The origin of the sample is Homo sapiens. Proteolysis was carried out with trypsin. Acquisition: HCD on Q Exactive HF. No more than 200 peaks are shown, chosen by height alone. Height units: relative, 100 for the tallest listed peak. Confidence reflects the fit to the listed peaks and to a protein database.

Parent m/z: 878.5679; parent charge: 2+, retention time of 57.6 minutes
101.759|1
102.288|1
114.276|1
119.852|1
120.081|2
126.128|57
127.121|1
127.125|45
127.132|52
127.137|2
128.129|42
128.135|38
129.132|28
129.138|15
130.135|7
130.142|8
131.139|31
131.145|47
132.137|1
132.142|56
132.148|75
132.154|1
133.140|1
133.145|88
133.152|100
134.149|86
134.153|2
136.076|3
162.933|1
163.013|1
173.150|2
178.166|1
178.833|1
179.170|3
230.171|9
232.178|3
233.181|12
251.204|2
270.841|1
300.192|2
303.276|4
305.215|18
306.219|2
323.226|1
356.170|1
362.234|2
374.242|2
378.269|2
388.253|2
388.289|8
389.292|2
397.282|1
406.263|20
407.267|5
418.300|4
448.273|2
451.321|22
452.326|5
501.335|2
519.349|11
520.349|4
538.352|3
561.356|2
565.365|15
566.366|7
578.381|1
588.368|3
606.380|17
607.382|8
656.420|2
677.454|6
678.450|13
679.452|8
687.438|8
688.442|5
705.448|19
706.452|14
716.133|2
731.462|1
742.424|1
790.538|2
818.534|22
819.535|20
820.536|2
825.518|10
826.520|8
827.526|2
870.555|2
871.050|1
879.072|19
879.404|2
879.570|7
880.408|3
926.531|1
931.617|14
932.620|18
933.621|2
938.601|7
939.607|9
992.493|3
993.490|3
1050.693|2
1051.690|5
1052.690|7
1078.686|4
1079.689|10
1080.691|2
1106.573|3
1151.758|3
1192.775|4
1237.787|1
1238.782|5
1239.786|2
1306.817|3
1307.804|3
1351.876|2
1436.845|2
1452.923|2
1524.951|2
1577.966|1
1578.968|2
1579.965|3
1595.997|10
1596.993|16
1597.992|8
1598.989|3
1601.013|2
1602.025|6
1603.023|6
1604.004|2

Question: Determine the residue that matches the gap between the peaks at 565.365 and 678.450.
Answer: Gap 113.085: leucine or isoleucine (L/I), residue mass 113.084.

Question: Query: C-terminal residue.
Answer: K (lysine).

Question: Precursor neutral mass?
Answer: 1755.121 Da, the result of (m/z minus 1.00728) times 2.

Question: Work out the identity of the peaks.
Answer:
  451.321 y(1)
  565.365 y(2)
  678.450 y(3)
  825.518 y(4)
  938.601 y(5)
  1051.690 y(6)
  1237.787 y(8)
  406.263 b(1)
  519.349 b(2)
  606.380 b(3)
  705.448 b(4)
  818.534 b(5)
  931.617 b(6)
  1078.686 b(7)
  501.335 b(2)-H2O
  588.368 b(3)-H2O
  687.438 b(4)-H2O
  378.269 a(1)
  578.381 a(3)
  677.454 a(4)
  790.538 a(5)
  1050.693 a(7)
  300.192 ISV internal
  374.242 ILF internal
  120.081 imm F
  305.215 intact tag
  126.128 reporter ion
  127.121 reporter ion
  127.125 reporter ion
  127.132 reporter ion
  127.137 reporter ion
  128.129 reporter ion
  128.135 reporter ion
  129.132 reporter ion
  129.138 reporter ion
  130.135 reporter ion
  130.142 reporter ion
  131.139 reporter ion
  131.145 reporter ion
  132.137 reporter ion
  132.142 reporter ion
  132.148 reporter ion
  132.154 reporter ion
  133.140 reporter ion
  133.145 reporter ion
  133.152 reporter ion
  134.149 reporter ion
  134.153 reporter ion
  306.219 intact tag isotope
  407.267 b(1) isotope
  452.326 y(1) isotope
  520.349 b(2) isotope
  566.366 y(2) isotope
  607.382 b(3) isotope
  679.452 y(3) isotope
  688.442 b(4)-H2O isotope
  706.452 b(4) isotope
  819.535 b(5) isotope
  820.536 b(5) 2nd isotope
  826.520 y(4) isotope
  827.526 y(4) 2nd isotope

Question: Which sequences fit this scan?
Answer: [+304.2071]-TISVILFLNK[+304.2071]
Confidence: 99%

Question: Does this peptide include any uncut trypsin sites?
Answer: No missed sites.